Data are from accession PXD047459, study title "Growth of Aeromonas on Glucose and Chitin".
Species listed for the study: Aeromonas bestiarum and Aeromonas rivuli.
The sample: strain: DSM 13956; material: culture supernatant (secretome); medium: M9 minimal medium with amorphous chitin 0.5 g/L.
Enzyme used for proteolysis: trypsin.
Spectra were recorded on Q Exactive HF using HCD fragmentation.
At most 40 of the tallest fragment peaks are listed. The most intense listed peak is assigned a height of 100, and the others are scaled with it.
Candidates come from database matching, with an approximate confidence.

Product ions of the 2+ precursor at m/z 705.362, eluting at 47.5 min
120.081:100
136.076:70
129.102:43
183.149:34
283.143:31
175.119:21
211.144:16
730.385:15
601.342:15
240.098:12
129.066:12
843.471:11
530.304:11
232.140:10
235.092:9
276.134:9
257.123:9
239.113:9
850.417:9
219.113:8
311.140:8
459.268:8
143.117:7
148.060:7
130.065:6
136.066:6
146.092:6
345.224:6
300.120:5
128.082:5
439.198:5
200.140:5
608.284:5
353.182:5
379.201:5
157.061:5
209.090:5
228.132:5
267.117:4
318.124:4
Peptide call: YFQQLEAANIGR 0.99
Elemental formula: C63H96N18O19; Cleavages seen: 10 of 11; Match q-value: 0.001; Neutral mass: 1408.709 Da
Peak labels: 175.119 y1 | 232.140 y2 | 345.224 y3 | 459.268 y4 | 530.304 y5 | 601.342 y6 | 730.385 y7 | 843.471 y8 | 311.140 b2 | 439.198 b3 | 283.143 a2 | 200.140 internal NI-CO | 228.132 internal NI | 257.123 internal QQ | 276.134 internal FQ | 120.081 F immonium | 136.076 Y immonium